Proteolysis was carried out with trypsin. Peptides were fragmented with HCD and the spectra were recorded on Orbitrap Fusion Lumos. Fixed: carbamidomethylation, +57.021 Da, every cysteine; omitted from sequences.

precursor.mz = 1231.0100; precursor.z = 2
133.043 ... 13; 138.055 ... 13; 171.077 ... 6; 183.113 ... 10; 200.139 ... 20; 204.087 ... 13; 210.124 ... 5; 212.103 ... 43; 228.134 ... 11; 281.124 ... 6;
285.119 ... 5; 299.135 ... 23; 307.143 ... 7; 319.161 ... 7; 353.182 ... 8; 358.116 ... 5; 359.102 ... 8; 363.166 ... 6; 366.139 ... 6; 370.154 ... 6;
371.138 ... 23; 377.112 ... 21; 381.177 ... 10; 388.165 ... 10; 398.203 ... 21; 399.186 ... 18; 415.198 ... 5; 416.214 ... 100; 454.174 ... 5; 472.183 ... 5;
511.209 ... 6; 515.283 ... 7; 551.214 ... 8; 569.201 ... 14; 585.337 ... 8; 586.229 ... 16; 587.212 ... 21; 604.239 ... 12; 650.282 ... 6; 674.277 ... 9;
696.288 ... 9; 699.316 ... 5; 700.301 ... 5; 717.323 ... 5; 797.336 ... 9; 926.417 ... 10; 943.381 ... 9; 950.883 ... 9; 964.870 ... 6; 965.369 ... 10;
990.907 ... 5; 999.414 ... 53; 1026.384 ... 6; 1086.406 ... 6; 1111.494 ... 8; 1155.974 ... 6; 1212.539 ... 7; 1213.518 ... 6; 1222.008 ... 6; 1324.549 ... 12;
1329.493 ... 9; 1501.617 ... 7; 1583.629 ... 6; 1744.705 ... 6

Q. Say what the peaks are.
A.
* 319.161 = y3
* 416.214 = y4
* 515.283 = y5
* 926.417 = y8
* 1111.494 = y10
* 1212.539 = y11
* 1501.617 = y13
* 1744.705 = y15
* 228.134 = b2
* 388.165 = b3
* 604.239 = b5
* 717.323 = b6
* 398.203 = y4-H2O
* 399.186 = y4-NH3
* 1324.549 = y12-NH3
* 210.124 = b2-H2O
* 370.154 = b3-H2O
* 371.138 = b3-NH3
* 472.183 = b4-NH3
* 586.229 = b5-H2O
* 587.212 = b5-NH3
* 699.316 = b6-H2O
* 700.301 = b6-NH3
* 943.381 = b8-NH3
* 964.870 = b16-H2O++
* 965.369 = b16-NH3++
* 200.139 = a2
* 1222.008 = precursor-H2O++
* 212.103 = int. PN
* 281.124 = int. PNS-H2O
* 299.135 = int. PNS
* 359.102 = int. CTD-H2O
* 377.112 = int. CTD
* 511.209 = int. HNCV
* 133.043 = immonium C(cam)

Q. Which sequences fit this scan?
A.
- QVCTDINECETGQHNCVPNSV - almost certain, 99%

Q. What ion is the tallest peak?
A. You are looking at y4 at m/z 416.214, which corresponds to the last 4 residues (PNSV), charge 1+.

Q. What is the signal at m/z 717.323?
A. Peak at m/z 717.323, assigned b6: the first 6 residues (QVCTDI), charge 1+.

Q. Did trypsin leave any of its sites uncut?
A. No site was missed.

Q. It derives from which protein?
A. Cartilage oligomeric matrix protein (COMP, P49747), residues 176 to 196.